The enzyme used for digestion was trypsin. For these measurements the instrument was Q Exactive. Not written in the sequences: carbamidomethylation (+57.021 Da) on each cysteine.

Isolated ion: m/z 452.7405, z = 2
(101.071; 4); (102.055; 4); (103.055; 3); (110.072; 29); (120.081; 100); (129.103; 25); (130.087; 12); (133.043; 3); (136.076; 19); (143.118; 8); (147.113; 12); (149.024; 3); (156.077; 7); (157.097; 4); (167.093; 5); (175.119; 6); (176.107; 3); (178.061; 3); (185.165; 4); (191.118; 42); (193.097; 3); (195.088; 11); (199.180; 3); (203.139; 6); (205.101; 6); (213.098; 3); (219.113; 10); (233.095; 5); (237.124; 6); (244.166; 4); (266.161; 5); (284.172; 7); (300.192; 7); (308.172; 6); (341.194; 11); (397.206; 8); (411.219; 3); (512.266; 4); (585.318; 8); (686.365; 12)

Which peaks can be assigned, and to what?
110.072: immonium H
120.081: immonium F
129.103: y1-H2O
130.087: y1-NH3
147.113: y1
167.093: int. GH-CO
191.118: a2
195.088: int. GH
205.101: int. TM-CO
219.113: b2
233.095: int. TM
266.161: y2-H2O
284.172: y2
308.172: int. IGH
341.194: y3
585.318: y5
686.365: y6

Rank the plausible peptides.
AFTMIGHK
Confidence: very high, 98%
Alternatives: nothing close

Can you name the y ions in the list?
y1, y2, y3, y5 and y6.

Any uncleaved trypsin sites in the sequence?
Missed sites: 0.